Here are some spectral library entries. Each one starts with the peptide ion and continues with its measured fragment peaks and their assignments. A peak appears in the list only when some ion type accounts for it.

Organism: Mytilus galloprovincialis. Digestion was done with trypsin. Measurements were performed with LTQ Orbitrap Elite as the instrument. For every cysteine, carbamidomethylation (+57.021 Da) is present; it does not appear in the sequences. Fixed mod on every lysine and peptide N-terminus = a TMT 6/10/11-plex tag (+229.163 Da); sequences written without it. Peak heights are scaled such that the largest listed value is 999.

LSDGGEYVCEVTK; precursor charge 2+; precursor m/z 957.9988
#1 [136.076,52] Y immonium
#2 [230.170,999] cleaved tag
#3 [315.259,174] a1
#4 [343.254,177] b1
#5 [376.276,194] y1
#6 [389.148,60] internal-VCE
#7 [430.286,88] b2
#8 [477.323,217] y2
#9 [545.313,290] b3
#10 [576.390,82] y3
#11 [659.356,93] b5
#12 [705.432,66] y4
#13 [760.403,130] a6
#14 [788.398,357] b6
#15 [865.464,146] y5
#16 [923.465,139] a7
#17 [951.461,317] b7
#18 [1022.535,50] a8
#19 [1050.529,130] b8
#20 [1210.558,87] b9
#21 [1311.608,63] a10
#22 [1339.603,95] b10
Match confidence: 0.99

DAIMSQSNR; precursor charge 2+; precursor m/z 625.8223
#1 [101.070,113] Q immonium
#2 [104.053,115] M immonium
#3 [158.092,184] y1-NH3
#4 [175.119,527] y1
#5 [230.170,524] cleaved tag
#6 [272.135,210] y2-NH3
#7 [345.197,534] b1
#8 [359.168,125] y3-NH3
#9 [388.239,291] a2
#10 [416.234,699] b2
#11 [501.323,256] a3
#12 [529.318,999] b3
#13 [591.284,170] y5
#14 [660.359,555] b4
#15 [722.326,252] y6
#16 [729.380,137] b5-H2O
#17 [747.390,300] b5
#18 [835.408,159] y7
#19 [875.446,116] b6
#20 [906.445,741] y8
#21 [1250.636,463] parent
Match confidence: 0.99

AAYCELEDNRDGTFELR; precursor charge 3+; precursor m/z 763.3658
#1 [102.055,204] E immonium
#2 [120.081,329] F immonium
#3 [133.043,280] C(cam) immonium
#4 [136.076,364] Y immonium
#5 [158.092,265] y1-NH3
#6 [175.119,932] y1
#7 [230.170,996] cleaved tag
#8 [271.176,178] y2-NH3
#9 [273.213,272] a1
#10 [288.203,999] y2
#11 [290.080,191] internal-CE
#12 [301.207,424] b1
#13 [372.244,605] b2
#14 [535.307,675] b3
#15 [564.317,136] y4
#16 [667.341,141] a4
#17 [695.339,331] b4
#18 [722.384,804] y6
#19 [796.388,189] a5
#20 [824.382,617] b5
#21 [837.407,341] y7
#22 [937.463,176] b6
#23 [1090.522,141] y9-NH3
#24 [1107.553,603] y9
#25 [1334.594,131] y11-NH3
Match confidence: 0.99